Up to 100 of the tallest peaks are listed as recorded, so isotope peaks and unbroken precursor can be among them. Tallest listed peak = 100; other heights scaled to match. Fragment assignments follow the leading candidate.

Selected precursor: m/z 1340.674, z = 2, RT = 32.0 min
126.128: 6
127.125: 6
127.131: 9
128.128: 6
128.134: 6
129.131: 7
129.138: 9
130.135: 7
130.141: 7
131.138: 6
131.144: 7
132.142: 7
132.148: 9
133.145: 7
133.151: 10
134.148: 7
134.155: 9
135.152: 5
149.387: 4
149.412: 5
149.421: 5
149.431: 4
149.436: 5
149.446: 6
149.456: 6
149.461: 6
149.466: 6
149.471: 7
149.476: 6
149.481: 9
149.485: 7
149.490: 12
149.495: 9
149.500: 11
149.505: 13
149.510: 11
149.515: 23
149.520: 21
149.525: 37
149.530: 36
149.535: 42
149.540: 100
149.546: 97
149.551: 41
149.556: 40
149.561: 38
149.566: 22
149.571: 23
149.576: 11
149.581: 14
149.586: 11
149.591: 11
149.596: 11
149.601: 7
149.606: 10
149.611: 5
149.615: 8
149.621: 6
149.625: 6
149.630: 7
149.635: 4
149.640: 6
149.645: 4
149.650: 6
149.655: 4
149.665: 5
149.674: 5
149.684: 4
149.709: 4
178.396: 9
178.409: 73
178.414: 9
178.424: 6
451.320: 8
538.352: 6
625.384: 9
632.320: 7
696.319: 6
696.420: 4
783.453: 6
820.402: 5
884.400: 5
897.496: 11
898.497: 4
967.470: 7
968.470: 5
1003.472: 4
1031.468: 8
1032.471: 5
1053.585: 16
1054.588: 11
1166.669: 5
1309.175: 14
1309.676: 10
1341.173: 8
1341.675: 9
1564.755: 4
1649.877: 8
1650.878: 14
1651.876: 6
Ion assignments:
y1 +K(+304.21): 451.320
y2 +S: 538.352
y3 +S: 625.384
y4 +A: 696.420
y5 +S: 783.453
y6 +N: 897.496
y8 +GV: 1053.585
y9 +I: 1166.669
y15: 1649.877
b3 +(+304.21)-M(+15.99)ED: 696.319
b5 +TS: 884.400
b6 +F: 1031.468
b3-CH4SO: 632.320
b5-CH4SO: 820.402
b6-CH4SO: 967.470
a6: 1003.472
reporter ion: 126.128
reporter ion: 127.125
reporter ion: 127.131
reporter ion: 128.128
reporter ion: 128.134
reporter ion: 129.131
reporter ion: 129.138
reporter ion: 130.135
reporter ion: 130.141
reporter ion: 131.138
reporter ion: 131.144
reporter ion: 132.142
reporter ion: 132.148
reporter ion: 133.145
reporter ion: 133.151
reporter ion: 134.148
reporter ion: 134.155
reporter ion: 135.152
y6 M+1: 898.497
b6-CH4SO M+1: 968.470
b6 M+1: 1032.471
y8 M+1: 1054.588
y15 M+1: 1650.878
y15 M+2: 1651.876
ID: (+304.21)-M(+15.99)EDTSFPSGGNAIGVNSASSK(+304.21)
Chance of being right: 90%
PTMs: a TMTpro tag on the N-terminus, oxidation on M1 and a TMTpro tag on K21
Formula: C100[13C]14H184N26[15N]4O41S
Calculated monoisotopic mass: 2679.3307 Da
Share of listed intensity explained: 23%
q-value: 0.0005
Protein match: Protein enabled homolog (ENAH, Q8N8S7)
Protein positions: 407-427
Measured neutral mass: 2679.333 Da

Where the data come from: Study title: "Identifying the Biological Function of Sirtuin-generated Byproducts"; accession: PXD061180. The sample was taken from Homo sapiens. The proteins were cleaved with trypsin. Instrument and fragmentation method: Orbitrap Fusion Lumos, HCD.